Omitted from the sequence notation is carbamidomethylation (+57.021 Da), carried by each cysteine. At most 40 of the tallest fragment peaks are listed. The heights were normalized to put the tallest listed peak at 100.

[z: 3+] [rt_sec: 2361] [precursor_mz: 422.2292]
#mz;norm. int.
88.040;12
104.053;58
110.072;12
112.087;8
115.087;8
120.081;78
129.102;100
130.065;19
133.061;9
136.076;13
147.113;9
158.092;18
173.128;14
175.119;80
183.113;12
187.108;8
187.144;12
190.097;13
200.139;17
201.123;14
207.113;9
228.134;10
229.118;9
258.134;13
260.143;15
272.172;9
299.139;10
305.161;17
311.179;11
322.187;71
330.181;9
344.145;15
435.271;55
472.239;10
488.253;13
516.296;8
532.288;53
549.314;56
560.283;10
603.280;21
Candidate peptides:
1. MKLDDLNLFR (0.98)
Modified residues: none
Elemental formula: C56H93N15O16S
Calculated monoisotopic mass: 1263.6645 Da
Intensity explained: 67%
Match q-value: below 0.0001
Source protein: Transcriptional regulator AphB (aphB, B6EJ38)
Protein positions: 1-10
Stretches of unproven order: M1-K2, L3-D4
Peak assignments:
- y1, 175.119
- y2, 322.187
- y3, 435.271
- y4, 549.314
- b2, 260.143
- b4, 488.253
- b5, 603.280
- y1-NH3, 158.092
- y2-NH3, 305.161
- y4-NH3, 532.288
- LN-CO internal, 200.139
- LD-CO internal, 201.123
- LN internal, 228.134
- LD internal, 229.118
- LDD internal, 344.145
- KLDD internal, 472.239
- imm D, 88.040
- imm M, 104.053
- imm R-NH3, 112.087
- imm F, 120.081

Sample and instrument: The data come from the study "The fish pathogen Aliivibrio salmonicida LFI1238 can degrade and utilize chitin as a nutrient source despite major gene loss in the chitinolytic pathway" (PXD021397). Sample source (organism): Aliivibrio salmonicida LFI1238. Cultures in minimal medium with 1% beta-chitin harvested at mid-exponential phase; supernatant, pellet and chitin-bound fractions; BugBuster lysis, TCA precipitation, short SDS-gel cleanup, in-gel trypsin digestion, C18 ZipTip; label-free LC-MS/MS on Q Exactive. Recorded for this sample: strain: LFI1238; medium: minimal medium with 1% beta-chitin as sole carbon source; time: mid-exponential phase. Proteins were cut into peptides with trypsin. Acquisition: HCD on Q Exactive.